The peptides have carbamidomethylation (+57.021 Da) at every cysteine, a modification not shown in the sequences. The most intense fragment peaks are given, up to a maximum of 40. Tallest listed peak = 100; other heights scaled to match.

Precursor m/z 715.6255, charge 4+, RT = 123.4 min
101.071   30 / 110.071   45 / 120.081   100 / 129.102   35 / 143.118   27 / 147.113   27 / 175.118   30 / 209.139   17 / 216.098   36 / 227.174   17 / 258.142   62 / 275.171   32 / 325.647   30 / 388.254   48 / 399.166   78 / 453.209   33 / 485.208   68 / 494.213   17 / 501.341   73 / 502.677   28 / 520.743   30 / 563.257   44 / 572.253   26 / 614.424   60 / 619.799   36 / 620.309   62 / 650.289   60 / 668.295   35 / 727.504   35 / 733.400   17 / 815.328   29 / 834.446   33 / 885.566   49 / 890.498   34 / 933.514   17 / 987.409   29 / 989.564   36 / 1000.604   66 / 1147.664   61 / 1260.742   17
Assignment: HVGTEGSM[Oxidation]ATVGLSQQLFDSALLLLQK (high)
PTMs: oxidation on M8
Monoisotopic mass: 2858.4848 Da
Precursor mass error: -4.2 ppm
Explained intensity: 79%
Bonds covered: 14 of 26
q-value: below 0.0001
From protein: BPI fold-containing family B member 2 (BPIFB2, Q8N4F0)
Protein positions: 247-273
Organism: Homo sapiens
Neutral mass: 2858.473 Da
Fragment assignments:
101.071   30 [Imm-Q] / 110.071   45 [Imm-H] / 120.081   100 [Imm-F] / 129.102   35 [y1-18] / 143.118   27 [none] / 147.113   27 [y1] / 175.118   30 [none] / 209.139   17 [a2] / 216.098   36 [int(SQ)] / 227.174   17 [int(LL)] / 258.142   62 [y2-17] / 275.171   32 [y2] / 325.647   30 [b7-18(2+)] / 388.254   48 [y3] / 399.166   78 [b8-18(2+)] / 453.209   33 [none] / 485.208   68 [b10-18(2+)] / 494.213   17 [b10(2+)] / 501.341   73 [y4] / 502.677   28 [none] / 520.743   30 [none] / 563.257   44 [b6-18] / 572.253   26 [b12(2+)] / 614.424   60 [y5] / 619.799   36 [b13-18(2+)] / 620.309   62 [none] / 650.289   60 [b7-18] / 668.295   35 [b7] / 727.504   35 [y6] / 733.400   17 [none] / 815.328   29 [b8] / 834.446   33 [none] / 885.566   49 [y8] / 890.498   34 [none] / 933.514   17 [none] / 987.409   29 [b10] / 989.564   36 [none] / 1000.604   66 [y9] / 1147.664   61 [y10] / 1260.742   17 [y11]

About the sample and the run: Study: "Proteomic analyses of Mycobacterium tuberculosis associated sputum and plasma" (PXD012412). Species listed for the study: Mycobacterium tuberculosis and Homo sapiens. Recorded for this sample: extract: FASP tryptic digest. Digested with trypsin. The instrument in this experiment was Q Exactive; ions were fragmented by HCD.